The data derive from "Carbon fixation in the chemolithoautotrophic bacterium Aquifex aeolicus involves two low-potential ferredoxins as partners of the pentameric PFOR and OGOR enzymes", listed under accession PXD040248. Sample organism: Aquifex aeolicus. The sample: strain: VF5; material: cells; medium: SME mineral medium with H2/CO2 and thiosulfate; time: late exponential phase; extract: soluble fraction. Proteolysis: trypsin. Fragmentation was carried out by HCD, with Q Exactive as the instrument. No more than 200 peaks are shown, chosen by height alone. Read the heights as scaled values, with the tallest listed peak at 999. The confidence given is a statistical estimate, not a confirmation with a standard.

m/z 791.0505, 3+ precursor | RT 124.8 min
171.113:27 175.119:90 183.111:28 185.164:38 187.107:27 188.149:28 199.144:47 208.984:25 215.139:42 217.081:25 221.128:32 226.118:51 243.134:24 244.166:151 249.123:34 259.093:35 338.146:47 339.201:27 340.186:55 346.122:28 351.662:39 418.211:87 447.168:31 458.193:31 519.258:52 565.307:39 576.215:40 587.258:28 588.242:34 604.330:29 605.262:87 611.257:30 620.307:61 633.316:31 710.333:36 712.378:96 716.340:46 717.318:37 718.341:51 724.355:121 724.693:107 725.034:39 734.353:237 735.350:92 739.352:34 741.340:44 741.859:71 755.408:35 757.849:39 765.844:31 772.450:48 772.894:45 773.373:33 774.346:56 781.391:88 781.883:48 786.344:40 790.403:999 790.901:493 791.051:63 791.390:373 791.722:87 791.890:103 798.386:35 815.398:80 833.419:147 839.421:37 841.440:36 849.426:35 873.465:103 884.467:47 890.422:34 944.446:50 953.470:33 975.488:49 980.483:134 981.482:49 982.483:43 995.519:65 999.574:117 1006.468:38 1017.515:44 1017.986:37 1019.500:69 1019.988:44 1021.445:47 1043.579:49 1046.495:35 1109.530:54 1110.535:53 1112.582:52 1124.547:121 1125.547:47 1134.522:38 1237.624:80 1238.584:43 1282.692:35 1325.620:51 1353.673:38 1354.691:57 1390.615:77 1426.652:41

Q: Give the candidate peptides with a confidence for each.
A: AEHGAYQTYLLSSTHFSVFGR - 0.99

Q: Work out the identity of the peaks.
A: {"175.12": "y1", "338.15": "b3", "519.26": "y9²⁺", "565.31": "y5", "611.26": "b6-H2O", "712.38": "y6", "724.36": "y19³⁺", "724.69": "y19³⁺ M+1", "791.05": "p³⁺", "849.43": "y7", "953.47": "y16²⁺", "980.48": "y17-NH3²⁺", "1017.52": "y18²⁺", "1019.50": "y9-H2O", "1021.45": "b9", "1124.55": "y10", "1125.55": "y10 M+1", "1134.52": "b10", "1237.62": "y11"}